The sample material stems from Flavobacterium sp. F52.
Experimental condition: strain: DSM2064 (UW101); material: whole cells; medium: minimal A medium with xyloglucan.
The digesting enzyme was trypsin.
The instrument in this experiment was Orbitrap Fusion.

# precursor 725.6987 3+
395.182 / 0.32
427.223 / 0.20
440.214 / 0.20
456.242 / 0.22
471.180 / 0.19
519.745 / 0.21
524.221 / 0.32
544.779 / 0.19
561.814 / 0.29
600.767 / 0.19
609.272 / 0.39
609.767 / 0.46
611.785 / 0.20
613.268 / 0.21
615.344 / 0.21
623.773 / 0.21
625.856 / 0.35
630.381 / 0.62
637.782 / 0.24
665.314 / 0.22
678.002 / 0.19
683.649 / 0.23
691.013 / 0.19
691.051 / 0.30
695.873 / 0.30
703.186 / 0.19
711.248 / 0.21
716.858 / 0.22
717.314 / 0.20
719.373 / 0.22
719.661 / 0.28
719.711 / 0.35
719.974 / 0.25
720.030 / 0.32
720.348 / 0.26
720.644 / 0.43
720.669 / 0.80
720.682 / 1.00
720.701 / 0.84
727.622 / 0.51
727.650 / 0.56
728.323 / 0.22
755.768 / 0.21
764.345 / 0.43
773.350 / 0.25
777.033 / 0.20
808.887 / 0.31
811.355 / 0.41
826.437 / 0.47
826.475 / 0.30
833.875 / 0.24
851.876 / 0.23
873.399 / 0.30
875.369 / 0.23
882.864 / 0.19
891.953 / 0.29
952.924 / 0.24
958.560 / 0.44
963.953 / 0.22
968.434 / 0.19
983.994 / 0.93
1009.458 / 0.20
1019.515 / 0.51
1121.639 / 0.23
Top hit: HAWEWTDKYGGTILEQLK
Match confidence: very high
Share of listed intensity explained: 28%; Backbone bonds with an ion: 8 of 17; Protein match: Valine--tRNA ligase (valS, A0ABY0LK56); Neutral mass: 2174.074 Da; Order not fixed by the main ion series: W5-T6, D7-Y9, G11-I13, L14-K18
Fragment matches:
983.994 y16(2+)
630.381 y5
1019.515 y17(2+)
826.437 y14(2+)
958.560 y9
764.345 b13-18(2+)
811.355 b6
609.272 b9(2+)
395.182 b3
524.221 b4
720.030 prec-17(3+)
773.350 b13(2+)
637.782 b10(2+)
600.767 b9-17(2+)